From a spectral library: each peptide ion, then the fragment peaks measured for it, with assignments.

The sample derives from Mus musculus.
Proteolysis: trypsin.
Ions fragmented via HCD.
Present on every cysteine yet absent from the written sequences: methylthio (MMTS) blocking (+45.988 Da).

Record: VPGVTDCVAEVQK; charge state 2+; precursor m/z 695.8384
> 147.0765 2%
> 147.1130 11% <y1+>
> 155.0817 22% <int PG>
> 159.0763 2%
> 159.0918 20%
> 159.1129 5%
> 169.0973 2%
> 169.1337 14% <a2+>
> 175.1190 5%
> 178.2271 11%
> 183.1495 3%
> 187.1076 3%
> 197.1285 11% <b2+>
> 198.0876 2%
> 201.0871 4% <int AE>
> 201.1234 4% <int VT>
> 211.1075 1%
> 211.1440 2%
> 216.0981 2%
> 217.0819 3% <int TD>
> 217.1367 2%
> 221.0783 2%
> 226.1552 7% <a3+>
> 228.1342 3% <int VQ>
> 240.1343 5%
> 254.1499 36% <b3+>
> 257.1602 6% <y2-H2O+>
> 258.1450 13% <y2-NH3+>
> 275.1714 11% <y2+>
> 281.1241 2%
> 283.1771 2%
> 311.1720 2%
> 318.1455 4%
> 325.2231 18% <a4+>
> 337.1873 5%
> 339.2028 2%
> 351.1671 3%
> 353.2182 11% <b4+>
> 355.1971 8% <int PGVT>
> 374.2403 13% <y3+>
> 377.1458 2%
> 400.1149 5%
> 417.1411 2%
> 452.2149 3%
> 470.2248 11% <int PGVTD>
> 488.2649 2%
> 491.2614 2%
> 503.2808 9% <y4+>
> 541.2615 3%
> 548.2833 5%
> 574.3193 12% <y5+>
> 607.2504 2%
> 619.2211 2% <int PGVTDC>
> 637.3010 7% <y12-H2O++>
> 637.7935 6% <y12-NH3++>
> 640.3809 3%
> 642.8696 2%
> 646.3046 100% <y12++>
> 647.3503 1%
> 661.3722 8%
> 665.2285 4%
> 668.3051 2%
> 673.3866 6% <y6+>
> 678.3335 2%
> 680.7598 2%
> 686.3281 3%
> 686.8325 5% <p-H2O++>
> 690.2964 1% <a7+>
> 718.2903 5% <b7+>
> 760.4381 9%
> 764.2948 6%
> 775.4144 2%
> 789.3304 4%
> 805.2798 2%
> 817.3578 4% <b8+>
> 819.4083 1%
> 821.3180 1%
> 822.3865 17% <y7+>
> 827.9340 2%
> 843.4732 4%
> 888.3965 5% <b9+>
> 889.4180 2%
> 918.3682 12%
> 924.4467 3%
> 937.4122 22% <y8+>
> 941.5366 1%
> 975.5254 15%
> 1005.5276 3%
> 1017.4379 17% <b10+>
> 1021.4321 1% <y9-NH3+>
> 1038.4591 63% <y9+>
> 1116.5073 3% <b11+>
> 1117.5115 4% <b11+ iso1>
> 1130.5409 2%
> 1137.5308 12% <y10+>
> 1145.4987 3%
> 1147.5618 4%
> 1176.5475 1% <y11-H2O+>
> 1194.5487 44% <y11+>
> 1291.6044 10% <y12+>
Estimated probability: 0.99

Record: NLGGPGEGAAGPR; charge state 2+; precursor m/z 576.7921
> 84.0451 7% <immonium E-H2O>
> 84.0814 9%
> 86.0970 28% <immonium L/I>
> 87.0559 3% <a1+>
> 88.0399 6%
> 94.2657 2%
> 96.1643 1%
> 101.0715 9%
> 102.0554 2% <immonium E>
> 102.8256 2%
> 110.0716 14%
> 115.2061 2%
> 120.0809 3%
> 120.1176 1%
> 127.0871 2% <int GP-CO>
> 128.9830 1%
> 129.1026 18%
> 136.0758 2%
> 143.6236 1%
> 147.1129 8%
> 150.6597 1%
> 155.0815 3% <int GP>
> 155.1179 9%
> 156.0770 31%
> 157.0968 2%
> 169.1335 2%
> 175.1192 5% <y1+>
> 182.6366 1%
> 183.1131 15%
> 187.1443 30%
> 193.0976 2%
> 198.7462 1%
> 200.1396 98% <a2+>
> 201.5016 1%
> 208.0547 4%
> 208.0639 29%
> 208.0828 3%
> 208.1071 3%
> 211.1080 6% <b2-NH3+>
> 215.1395 7%
> 226.1188 5% <int AGP>
> 228.1344 41% <b2+>
> 239.1138 2%
> 244.1661 6%
> 255.1625 1%
> 268.1291 3% <b3-NH3+>
> 269.1619 14%
> 276.1666 15%
> 284.1244 5% <int PGE>
> 285.1559 11% <b3+>
> 303.2884 8%
> 303.3093 4%
> 308.0910 3%
> 325.1519 2% <b4-NH3+>
> 329.1938 6% <y3+>
> 333.7455 2%
> 341.1450 1% <int GPGE>
> 341.2187 8%
> 342.1778 2% <b4+>
> 347.2029 1%
> 352.8647 1%
> 355.0697 3%
> 396.3441 1%
> 400.2305 6% <y4+>
> 400.6895 2%
> 406.2066 29% <y9++>
> 419.7542 1%
> 420.1538 13%
> 433.2195 2%
> 434.7176 9% <y10++>
> 435.8716 1%
> 439.2673 2%
> 451.0243 2%
> 453.2624 2%
> 454.2218 2% <y11-H2O++>
> 468.2202 2%
> 469.2601 1%
> 471.2687 3% <y5+>
> 502.2519 2%
> 519.7701 3% <y12++>
> 524.7623 9%
> 525.2015 1%
> 528.2900 29% <y6+>
> 559.2770 3%
> 567.7877 3% <p-H2O++>
> 635.3149 6%
> 651.3486 3%
> 657.3331 8% <y7+>
> 691.3882 2%
> 714.3541 9% <y8+>
> 747.8489 2%
> 756.8474 2%
> 811.4050 46% <y9+>
> 868.4293 28% <y10+>
> 908.4376 2%
> 915.4714 8%
> 925.3662 2%
> 925.4499 100% <y11+>
> 937.5120 6%
> 1048.5140 3%
Estimated probability: 0.99

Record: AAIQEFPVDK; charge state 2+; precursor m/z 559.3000
> 84.0449 7% <immonium E-H2O>
> 84.0813 5% <immonium K-NH3>
> 86.0970 100% <immonium L/I>
> 87.0559 2%
> 88.0399 1% <immonium D>
> 101.0714 9% <immonium Q>
> 102.0553 3% <immonium E>
> 110.0717 7%
> 115.0869 14% <a2+>
> 120.0810 18% <immonium F>
> 122.0094 3%
> 129.1024 10% <y1-H2O+>
> 130.0501 3%
> 130.0862 5% <y1-NH3+>
> 131.0817 3%
> 131.1181 6%
> 136.0757 9%
> 143.0816 16% <b2+>
> 147.0764 18%
> 147.1128 11% <y1+>
> 155.1178 1%
> 157.1337 12% <int AI-CO>
> 159.0764 4%
> 169.1336 3%
> 173.1285 7%
> 175.1189 5%
> 185.1285 4% <int AI>
> 185.1650 3%
> 187.0715 1%
> 199.1807 1%
> 201.0869 1%
> 201.1234 21%
> 209.1031 1%
> 211.1442 3%
> 213.1597 2%
> 219.1498 1%
> 225.1237 4%
> 226.1182 8%
> 229.1181 2%
> 240.0975 1% <int QE-H2O>
> 241.0817 1%
> 242.1498 16% <int IQ>
> 244.1289 1% <y2-H2O+>
> 244.1652 1%
> 246.1448 19%
> 249.1602 1%
> 251.1027 2%
> 256.1656 7% <b3+>
> 258.1086 5% <int QE>
> 262.1398 11% <y2+>
> 269.1856 3%
> 273.1914 2%
> 288.2029 3%
> 297.1556 1%
> 303.1677 1% <y5++>
> 303.2867 7%
> 303.3088 7%
> 312.1551 9% <int PVD>
> 314.1864 2%
> 314.2073 41%
> 322.1551 1%
> 325.1866 1%
> 341.2181 1%
> 359.2289 2%
> 361.2079 2% <y3+>
> 371.1929 3% <int IQE>
> 379.7108 1%
> 384.2245 1% <b4+>
> 385.2807 4%
> 396.2228 1%
> 413.2771 6%
> 422.7134 15% <y7-H2O++>
> 431.7187 4% <y7++>
> 440.2510 1% <y4-H2O+>
> 458.2612 42% <y4+>
> 459.2288 2%
> 488.2607 6% <y8++>
> 576.2957 1%
> 605.3300 21% <y5+>
> 639.2755 1%
> 640.2767 1%
> 669.3586 5%
> 683.2843 2%
> 684.2863 4%
> 698.3145 1%
> 716.3671 6% <y6-H2O+>
> 734.3729 26% <y6+>
> 744.4199 1%
> 752.3527 1%
> 753.3605 3%
> 758.4147 4%
> 809.3705 2%
> 818.3713 1%
> 842.4364 1%
> 844.4182 6% <y7-H2O+>
> 845.4048 21% <y7-NH3+>
> 862.4315 25% <y7+>
> 891.4269 3%
> 916.4273 4%
> 975.5158 4% <y8+>
Estimated probability: 0.99

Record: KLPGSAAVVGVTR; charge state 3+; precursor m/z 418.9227
> 60.0451 2% <immonium S>
> 69.0705 2%
> 70.0658 24% <immonium P>
> 71.0862 7%
> 72.0794 1%
> 72.0814 100% <immonium V>
> 74.0608 5% <immonium T>
> 84.0450 5%
> 84.0813 14% <immonium K-NH3>
> 85.1017 5%
> 86.0970 72% <immonium L/I>
> 87.0559 3%
> 88.0400 3%
> 101.0714 3%
> 102.0554 4%
> 104.0531 5%
> 110.0716 12%
> 112.0871 1% <immonium R-NH3>
> 116.0709 3%
> 120.0810 12%
> 129.1023 23% <int VG-CO>
> 130.0864 5%
> 136.0756 9%
> 143.1180 5% <int AV-CO>
> 147.1127 9%
> 149.0233 10%
> 155.0816 3% <int PG>
> 157.0971 5% <int VG>
> 158.0927 4% <y1-NH3+>
> 159.0916 1%
> 166.0613 1%
> 169.1338 4%
> 171.1128 3% <int AV>
> 171.1492 15% <int VV-CO>
> 173.1286 3% <int VT-CO>
> 175.1190 27% <y1+>
> 180.1018 6%
> 183.1128 2% <int VT-H2O>
> 185.0922 1%
> 185.1648 4%
> 187.1082 3%
> 187.1443 2%
> 197.1288 3%
> 199.1438 6% <int VV>
> 199.1807 3%
> 200.1395 11%
> 201.1235 10% <int VT>
> 207.1127 19%
> 208.3523 3%
> 208.3646 11%
> 228.1343 4%
> 229.1187 1%
> 235.1077 7%
> 237.1347 3%
> 244.1662 1%
> 249.0978 6%
> 257.1603 1% <y5-H2O++>
> 258.1447 1% <int GVT>
> 259.1399 8% <y2-NH3+>
> 266.1661 3% <y5++>
> 267.1089 7%
> 276.1660 4% <y2+>
> 277.1761 5%
> 277.6686 1% <b6++>
> 286.1525 5%
> 303.1776 31%
> 303.2996 6%
> 305.6866 10%
> 313.1499 5% <int PGSA>
> 313.1869 1% <b7++>
> 330.1656 1%
> 366.1774 2%
> 375.2355 7% <y3+>
> 378.1414 4%
> 384.1877 13% <int PGSAA>
> 386.7076 3%
> 390.2090 6%
> 396.1505 5%
> 412.5099 3%
> 415.2294 2% <y4-NH3+>
> 432.2567 58% <y4+>
> 432.2906 1%
> 456.2944 5%
> 474.2684 3%
> 483.2569 6% <int PGSAAV>
> 489.2780 6%
> 513.3138 1% <y5-H2O+>
> 531.2870 5%
> 531.3259 26% <y5+>
> 553.3464 3%
> 554.3295 5% <b6+>
> 576.2892 4%
> 602.3627 5%
> 606.2516 4%
> 610.3672 5%
> 624.2646 4%
> 625.3680 9% <b7+>
> 630.3937 3% <y6+>
> 640.3772 7%
> 724.4342 4% <b8+>
Estimated probability: 0.99